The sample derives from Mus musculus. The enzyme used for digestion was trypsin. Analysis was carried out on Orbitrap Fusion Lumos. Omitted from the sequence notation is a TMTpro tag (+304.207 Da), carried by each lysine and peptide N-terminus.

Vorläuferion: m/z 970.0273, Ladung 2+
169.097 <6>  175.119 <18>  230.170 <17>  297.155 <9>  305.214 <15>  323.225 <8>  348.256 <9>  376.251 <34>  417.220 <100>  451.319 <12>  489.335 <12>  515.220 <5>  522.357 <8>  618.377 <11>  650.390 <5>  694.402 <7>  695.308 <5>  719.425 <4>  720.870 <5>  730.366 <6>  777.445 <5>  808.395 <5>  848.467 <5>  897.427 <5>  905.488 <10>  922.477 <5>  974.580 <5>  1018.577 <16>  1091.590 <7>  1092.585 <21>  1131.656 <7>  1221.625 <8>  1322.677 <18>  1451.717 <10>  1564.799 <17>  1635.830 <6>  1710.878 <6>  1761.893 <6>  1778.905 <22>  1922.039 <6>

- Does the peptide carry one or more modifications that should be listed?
  Yes. Present: deamidation on N11.

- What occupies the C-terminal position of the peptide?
  Residue: arginine (R).

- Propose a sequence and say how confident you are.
  ALETEGLLLYN[Deamidated]GNAR - 99%

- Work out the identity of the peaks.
  175.119 y1; 417.220 y4; 695.308 y6; 808.395 y7; 1091.590 y10; 376.251 b1; 489.335 b2; 618.377 b3; 719.425 b4; 848.467 b5; 905.488 b6; 1018.577 b7; 1131.656 b8; 515.220 y5-NH3; 348.256 a1; 305.214 intact tag

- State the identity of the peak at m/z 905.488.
  m/z 905.488 is labelled b6, which refers to the first 6 residues (ALETEG), charge 1+.